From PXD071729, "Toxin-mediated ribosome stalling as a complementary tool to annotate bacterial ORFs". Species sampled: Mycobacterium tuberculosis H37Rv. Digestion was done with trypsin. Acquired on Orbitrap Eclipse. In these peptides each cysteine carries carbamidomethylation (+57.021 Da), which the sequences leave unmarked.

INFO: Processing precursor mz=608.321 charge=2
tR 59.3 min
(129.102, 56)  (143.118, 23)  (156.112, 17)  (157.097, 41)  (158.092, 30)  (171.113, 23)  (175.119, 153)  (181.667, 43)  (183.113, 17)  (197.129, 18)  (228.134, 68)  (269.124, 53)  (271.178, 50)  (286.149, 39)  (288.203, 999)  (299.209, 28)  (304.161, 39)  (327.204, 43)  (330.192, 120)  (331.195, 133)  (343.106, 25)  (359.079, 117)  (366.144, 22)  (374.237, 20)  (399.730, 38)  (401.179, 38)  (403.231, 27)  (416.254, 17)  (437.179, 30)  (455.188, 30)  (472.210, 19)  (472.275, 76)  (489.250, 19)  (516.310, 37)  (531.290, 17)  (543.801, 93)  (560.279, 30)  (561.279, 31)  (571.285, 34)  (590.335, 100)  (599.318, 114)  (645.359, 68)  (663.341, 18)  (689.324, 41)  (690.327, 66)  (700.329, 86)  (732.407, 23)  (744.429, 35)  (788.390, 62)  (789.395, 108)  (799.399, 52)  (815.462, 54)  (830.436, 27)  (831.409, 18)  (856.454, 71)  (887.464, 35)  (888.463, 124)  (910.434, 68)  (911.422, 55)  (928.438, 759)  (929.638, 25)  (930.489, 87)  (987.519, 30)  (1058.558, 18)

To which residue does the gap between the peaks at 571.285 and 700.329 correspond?
The spacing comes out at 129.044. That corresponds to glutamate (E), residue mass 129.043.

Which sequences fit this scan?
  ERDAVELDLR | confident, 99%

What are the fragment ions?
{"y1 +R": 175.119, "y2 +L": 288.203, "y3 +D": 403.231, "y4 +L": 516.310, "y5 +E": 645.359, "y6 +V": 744.429, "y7 +A": 815.462, "y8 +D": 930.489, "y9^2 +R": 543.801, "b2 +ER": 286.149, "b3 +D": 401.179, "b4 +A": 472.210, "b5 +V": 571.285, "b6 +E": 700.329, "b8 +LD": 928.438, "y1-NH3": 158.092, "y2-NH3": 271.178, "b2-NH3": 269.124, "b4-NH3": 455.188, "b8-H2O": 910.434, "b8-NH3": 911.422, "prec-H2O^2": 599.318, "int AV-CO": 143.118, "int AV": 171.113}
Likely also present: GVAVVVEAGAGER/2 at m/z 607.33, with b2 157.097, b3 228.134, y2 304.161, b4 327.204, y6 560.279, y7 689.324, y8 788.390, y9 887.464